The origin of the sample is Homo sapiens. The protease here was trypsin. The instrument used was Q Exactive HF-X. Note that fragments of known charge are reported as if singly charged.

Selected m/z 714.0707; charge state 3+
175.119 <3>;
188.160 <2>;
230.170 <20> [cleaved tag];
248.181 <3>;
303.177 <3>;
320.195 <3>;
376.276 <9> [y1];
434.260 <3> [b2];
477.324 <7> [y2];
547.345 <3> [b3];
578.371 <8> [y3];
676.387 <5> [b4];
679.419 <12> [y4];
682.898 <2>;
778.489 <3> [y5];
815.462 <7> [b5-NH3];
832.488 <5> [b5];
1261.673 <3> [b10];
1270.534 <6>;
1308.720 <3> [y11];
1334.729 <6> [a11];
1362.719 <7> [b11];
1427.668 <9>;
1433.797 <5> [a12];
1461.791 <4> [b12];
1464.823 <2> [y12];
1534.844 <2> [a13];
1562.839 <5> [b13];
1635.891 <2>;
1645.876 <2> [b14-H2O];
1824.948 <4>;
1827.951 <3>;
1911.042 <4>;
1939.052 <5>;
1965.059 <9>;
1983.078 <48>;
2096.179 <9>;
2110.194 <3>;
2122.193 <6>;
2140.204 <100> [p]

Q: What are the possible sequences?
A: (+229.16)-GFLERPSSASTVTTTK(+229.16) (confident, 99%)

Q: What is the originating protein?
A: V-set and immunoglobulin domain-containing protein 2 (VSIG2, Q96IQ7), residues 305 to 320.